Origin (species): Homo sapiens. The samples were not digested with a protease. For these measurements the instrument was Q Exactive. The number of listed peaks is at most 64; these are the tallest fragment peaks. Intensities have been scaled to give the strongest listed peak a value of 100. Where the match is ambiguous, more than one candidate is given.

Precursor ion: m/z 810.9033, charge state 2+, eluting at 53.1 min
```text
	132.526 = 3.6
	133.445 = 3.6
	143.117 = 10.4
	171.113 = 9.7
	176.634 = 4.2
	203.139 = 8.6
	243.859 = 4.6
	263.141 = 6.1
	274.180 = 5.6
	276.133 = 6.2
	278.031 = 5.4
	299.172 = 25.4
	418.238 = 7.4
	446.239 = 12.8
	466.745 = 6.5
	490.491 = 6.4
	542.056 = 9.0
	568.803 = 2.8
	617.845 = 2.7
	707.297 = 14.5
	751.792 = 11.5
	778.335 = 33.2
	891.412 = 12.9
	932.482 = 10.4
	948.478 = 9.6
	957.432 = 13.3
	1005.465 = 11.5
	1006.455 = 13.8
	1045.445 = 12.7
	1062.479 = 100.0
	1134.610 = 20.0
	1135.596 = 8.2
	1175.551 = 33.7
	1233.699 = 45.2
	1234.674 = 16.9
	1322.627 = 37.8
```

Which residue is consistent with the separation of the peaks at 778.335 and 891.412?
The spacing comes out at 113.077. That corresponds to leucine or isoleucine (L/I), residue mass 113.084.

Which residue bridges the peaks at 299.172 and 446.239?
They sit 147.067 apart, and that matches phenylalanine (F) (residue mass 147.068).

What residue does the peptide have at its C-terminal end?
Residue: serine (S).

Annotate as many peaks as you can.
a2: 143.117
b2: 171.113
QF internal: 276.133
b3: 299.172
b4: 446.239
y6: 707.297
y7: 778.335
y8: 891.412
y9: 1005.465
y10-17: 1045.445
y10: 1062.479
y11: 1175.551
y12: 1322.627

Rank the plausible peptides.
1) GLQFLGNIASRNEDS [0.99]